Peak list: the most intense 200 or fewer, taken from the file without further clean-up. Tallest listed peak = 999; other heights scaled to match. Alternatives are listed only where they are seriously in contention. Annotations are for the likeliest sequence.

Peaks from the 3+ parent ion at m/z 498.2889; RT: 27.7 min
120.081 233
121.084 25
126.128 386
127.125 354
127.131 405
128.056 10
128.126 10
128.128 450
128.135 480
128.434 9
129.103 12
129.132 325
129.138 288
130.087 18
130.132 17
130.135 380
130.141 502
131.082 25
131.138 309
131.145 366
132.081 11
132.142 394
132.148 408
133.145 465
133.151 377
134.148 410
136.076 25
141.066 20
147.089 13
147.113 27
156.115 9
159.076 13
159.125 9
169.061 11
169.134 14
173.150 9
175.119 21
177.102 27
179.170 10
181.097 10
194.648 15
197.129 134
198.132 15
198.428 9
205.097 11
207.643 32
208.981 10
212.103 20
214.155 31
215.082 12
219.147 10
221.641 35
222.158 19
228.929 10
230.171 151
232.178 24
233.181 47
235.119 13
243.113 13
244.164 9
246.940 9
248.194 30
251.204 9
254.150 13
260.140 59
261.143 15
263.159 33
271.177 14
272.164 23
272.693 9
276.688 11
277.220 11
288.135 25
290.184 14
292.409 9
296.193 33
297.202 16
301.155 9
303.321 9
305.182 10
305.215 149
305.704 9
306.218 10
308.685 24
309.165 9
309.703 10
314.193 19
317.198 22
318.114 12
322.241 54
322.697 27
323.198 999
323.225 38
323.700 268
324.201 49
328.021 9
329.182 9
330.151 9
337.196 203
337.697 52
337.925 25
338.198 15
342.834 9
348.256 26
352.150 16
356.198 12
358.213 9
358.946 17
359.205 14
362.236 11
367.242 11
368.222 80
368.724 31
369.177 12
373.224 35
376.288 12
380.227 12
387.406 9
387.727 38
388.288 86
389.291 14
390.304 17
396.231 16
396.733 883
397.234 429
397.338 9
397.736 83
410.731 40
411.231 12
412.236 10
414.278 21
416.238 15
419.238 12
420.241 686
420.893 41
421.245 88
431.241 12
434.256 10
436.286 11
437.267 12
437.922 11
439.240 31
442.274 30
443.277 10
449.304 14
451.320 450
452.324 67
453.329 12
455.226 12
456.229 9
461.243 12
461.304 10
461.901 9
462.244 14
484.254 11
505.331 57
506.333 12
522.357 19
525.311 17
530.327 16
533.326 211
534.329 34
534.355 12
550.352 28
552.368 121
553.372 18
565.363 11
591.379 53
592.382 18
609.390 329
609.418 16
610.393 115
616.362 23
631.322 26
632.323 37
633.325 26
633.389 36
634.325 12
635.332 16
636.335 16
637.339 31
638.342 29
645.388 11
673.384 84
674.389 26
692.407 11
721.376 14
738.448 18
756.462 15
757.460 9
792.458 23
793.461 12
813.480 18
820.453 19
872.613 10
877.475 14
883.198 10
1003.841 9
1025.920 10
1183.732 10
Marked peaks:
y1	175.119
y5	692.407
y6	820.453
y6 2+	410.731
y7	877.475
y7 2+	439.240
b1	420.241
b3	616.362
b4	673.384
imm(Y)	136.076
whole tag	305.215
reporter ion	126.128
reporter ion	127.125
reporter ion	127.131
reporter ion	128.126
reporter ion	128.128
reporter ion	128.135
reporter ion	129.132
reporter ion	129.138
reporter ion	130.132
reporter ion	130.135
reporter ion	130.141
reporter ion	131.138
reporter ion	131.145
reporter ion	132.142
reporter ion	132.148
reporter ion	133.145
reporter ion	133.151
reporter ion	134.148
whole tag M+1	306.218
y6 2+ M+1	411.231
b1 M+1	421.245
b4 M+1	674.389
Leading candidate: (tmtpro)-DPVGQLQLYR
How sure: outside chance
Observed mass: 1491.845 Da

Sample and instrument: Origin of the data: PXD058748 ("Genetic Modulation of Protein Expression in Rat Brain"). Sample species: Rattus norvegicus. Sample details: material: whole brain. Protease: trypsin. Which instrument and fragmentation? Orbitrap Fusion and HCD.